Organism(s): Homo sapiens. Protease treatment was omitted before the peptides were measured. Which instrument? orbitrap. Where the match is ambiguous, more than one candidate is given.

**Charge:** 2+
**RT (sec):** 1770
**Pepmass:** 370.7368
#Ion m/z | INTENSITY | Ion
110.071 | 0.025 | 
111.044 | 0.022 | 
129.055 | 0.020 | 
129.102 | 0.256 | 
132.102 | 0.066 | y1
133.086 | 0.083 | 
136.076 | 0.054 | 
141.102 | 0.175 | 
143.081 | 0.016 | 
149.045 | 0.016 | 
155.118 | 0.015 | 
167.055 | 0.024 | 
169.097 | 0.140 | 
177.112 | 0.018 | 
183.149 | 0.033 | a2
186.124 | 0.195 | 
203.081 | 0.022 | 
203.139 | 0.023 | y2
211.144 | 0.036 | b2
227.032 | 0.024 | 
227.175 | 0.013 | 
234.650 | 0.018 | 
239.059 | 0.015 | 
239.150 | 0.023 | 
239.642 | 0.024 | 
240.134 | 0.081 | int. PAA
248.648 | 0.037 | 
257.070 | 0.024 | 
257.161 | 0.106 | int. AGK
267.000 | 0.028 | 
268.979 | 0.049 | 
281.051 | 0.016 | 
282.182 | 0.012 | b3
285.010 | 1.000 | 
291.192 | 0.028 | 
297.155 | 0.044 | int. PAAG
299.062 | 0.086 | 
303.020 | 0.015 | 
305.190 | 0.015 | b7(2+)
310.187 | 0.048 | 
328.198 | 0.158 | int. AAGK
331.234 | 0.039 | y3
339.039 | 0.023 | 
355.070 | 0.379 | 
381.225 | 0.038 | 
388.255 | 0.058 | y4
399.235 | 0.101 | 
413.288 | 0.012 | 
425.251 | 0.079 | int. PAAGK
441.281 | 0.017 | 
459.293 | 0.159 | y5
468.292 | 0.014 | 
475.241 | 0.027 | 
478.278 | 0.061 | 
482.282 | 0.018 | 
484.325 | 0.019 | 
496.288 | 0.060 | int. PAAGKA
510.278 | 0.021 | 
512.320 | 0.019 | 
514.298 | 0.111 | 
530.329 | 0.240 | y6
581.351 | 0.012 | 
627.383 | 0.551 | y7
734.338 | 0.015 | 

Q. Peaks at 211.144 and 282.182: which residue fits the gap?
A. The spacing of 71.038 matches alanine (A), whose residue mass is 71.037.

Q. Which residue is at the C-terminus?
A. L/I, leucine or isoleucine.

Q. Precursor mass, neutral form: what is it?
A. 739.459 Da [(m/z − 1.00728) × 2].

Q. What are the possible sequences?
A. IPAAGKAL, 99%

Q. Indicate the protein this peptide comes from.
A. Specifically androgen-regulated gene protein (SARG, Q9BW04), residues 403 to 410.

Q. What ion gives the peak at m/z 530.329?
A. m/z 530.329 is identified as y6, representing the last 6 residues (AAGKAL), charge 1+.

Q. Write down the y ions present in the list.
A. y1, y2, y3, y4, y5, y6 and y7.

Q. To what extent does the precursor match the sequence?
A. Theory gives m/z 370.7369; the error is then -0.2 ppm.